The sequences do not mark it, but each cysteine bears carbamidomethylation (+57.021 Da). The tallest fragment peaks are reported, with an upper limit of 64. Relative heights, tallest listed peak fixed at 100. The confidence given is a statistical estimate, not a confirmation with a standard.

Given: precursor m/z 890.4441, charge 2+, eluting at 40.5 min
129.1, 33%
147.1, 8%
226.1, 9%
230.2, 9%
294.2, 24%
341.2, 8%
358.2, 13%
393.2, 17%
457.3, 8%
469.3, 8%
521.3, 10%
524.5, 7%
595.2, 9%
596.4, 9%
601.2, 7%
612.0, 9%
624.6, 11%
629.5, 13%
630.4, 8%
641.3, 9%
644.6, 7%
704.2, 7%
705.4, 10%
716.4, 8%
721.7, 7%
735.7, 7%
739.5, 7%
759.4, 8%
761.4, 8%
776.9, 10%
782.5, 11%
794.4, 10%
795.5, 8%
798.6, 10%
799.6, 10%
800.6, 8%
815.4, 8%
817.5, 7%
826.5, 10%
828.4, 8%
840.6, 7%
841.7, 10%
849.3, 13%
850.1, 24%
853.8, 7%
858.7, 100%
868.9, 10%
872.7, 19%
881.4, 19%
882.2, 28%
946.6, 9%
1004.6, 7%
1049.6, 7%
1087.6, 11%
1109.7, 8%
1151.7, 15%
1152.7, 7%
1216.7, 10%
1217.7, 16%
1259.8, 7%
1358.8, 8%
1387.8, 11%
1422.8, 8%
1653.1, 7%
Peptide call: KNDGTISTEELAQVM(ox)K - very strong
Modified residues: oxidation on M15
Formula: C73H126N20O29S
Mass error: +0.9 ppm
Backbone bonds with an ion: 10 of 15
Species: Toxoplasma gondii
Neutral mass: 1778.874 Da
Order not shown by the fragments: N2-D3, G4-I6, T8-E9, L11-A12
Peak assignments: 129.1 [y1-H2O] | 147.1 [y1] | 226.1 [b2-NH3] | 294.2 [y2] | 341.2 [b3-NH3] | 358.2 [b3] | 393.2 [y3] | 521.3 [y4] | 629.5 [b6] | 705.4 [y6] | 716.4 [b7] | 799.6 [b8-H2O] | 826.5 [y15 2+] | 881.4 [prec-H2O 2+] | 946.6 [b9] | 1151.7 [y10] | 1152.7 [y10 13C] | 1259.8 [b12] | 1387.8 [b13] | 1422.8 [y13]

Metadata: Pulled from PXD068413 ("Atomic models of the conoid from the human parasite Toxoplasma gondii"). This one is from Toxoplasma gondii. For digestion, trypsin was used. Instrument: Orbitrap Eclipse. Fragment tolerance: 0.5 m/z.